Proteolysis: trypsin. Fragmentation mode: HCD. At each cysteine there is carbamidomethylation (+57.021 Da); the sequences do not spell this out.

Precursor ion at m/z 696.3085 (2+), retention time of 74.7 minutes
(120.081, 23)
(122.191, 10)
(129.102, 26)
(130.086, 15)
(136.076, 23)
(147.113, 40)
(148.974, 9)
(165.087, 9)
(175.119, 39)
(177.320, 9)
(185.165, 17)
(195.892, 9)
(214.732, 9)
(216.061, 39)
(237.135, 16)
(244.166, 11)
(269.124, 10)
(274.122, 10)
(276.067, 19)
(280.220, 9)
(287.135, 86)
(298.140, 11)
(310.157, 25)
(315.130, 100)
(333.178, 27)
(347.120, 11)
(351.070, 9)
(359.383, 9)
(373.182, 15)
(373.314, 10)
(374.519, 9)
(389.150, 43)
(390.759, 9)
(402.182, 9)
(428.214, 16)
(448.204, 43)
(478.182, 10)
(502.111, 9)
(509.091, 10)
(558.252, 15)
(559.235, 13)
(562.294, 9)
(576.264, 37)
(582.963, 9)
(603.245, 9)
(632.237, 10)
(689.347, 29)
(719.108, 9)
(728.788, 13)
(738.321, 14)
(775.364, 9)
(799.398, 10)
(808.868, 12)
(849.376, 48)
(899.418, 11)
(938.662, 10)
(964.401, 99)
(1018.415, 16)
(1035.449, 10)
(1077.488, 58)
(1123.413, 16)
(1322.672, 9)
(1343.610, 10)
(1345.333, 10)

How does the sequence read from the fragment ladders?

The precursor ion (m/z 696.3085, charge 2+) has a neutral mass of 1390.602 Da.

y-ion ladder, read starting at the C-terminus, from H2O plus a proton (19.018):
y1 147.113: +128.095 = K
y ion 333.178: +186.065 = a gap that could be W, or A + D, or E + G
y ion 448.204: +115.026 = D
y ion 576.264: +128.060 = Q
y ion 689.347: +113.083 = L/I
y ion 849.376: +160.029 = C(+57.02)
y ion 964.401: +115.025 = D
y ion 1077.488: +113.087 = L/I
Subtract the last y ion from the whole peptide (MH+): 314.12 = a gap that could be Q + W

b series | from N-terminus | start H+ (1.007):
b ion 216.061: +215.054 = residues not identified by this step
b ion 315.130: +99.069 = V
b ion 428.214: +113.084 = L/I

These steps get as far as [215.054 Da]VLDCLQD[186.065 Da]K, leaving the gaps open. Any L could be I.

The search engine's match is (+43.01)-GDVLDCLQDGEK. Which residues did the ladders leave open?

- (+43.01)-GD: calculated 215.054, observed 215.054
- GE: calculated 186.064, observed 186.065
Total: 1390.603 Da calculated, 1390.602 Da from the precursor.

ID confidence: very strong
Annotation: y1 +K = 147.113, y3 +GE = 333.178, y4 +D = 448.204, y5 +Q = 576.264, y6 +L = 689.347, y7 +C = 849.376, y8 +D = 964.401, y9 +L = 1077.488, b2 +(+43.01)-GD = 216.061, b3 +V = 315.130, b4 +L = 428.214, y1-H2O = 129.102, y1-NH3 = 130.086, y5-H2O = 558.252, y5-NH3 = 559.235, a3 = 287.135, int CL = 274.122, int DC = 276.067, int LDC = 389.150, int CLQ = 402.182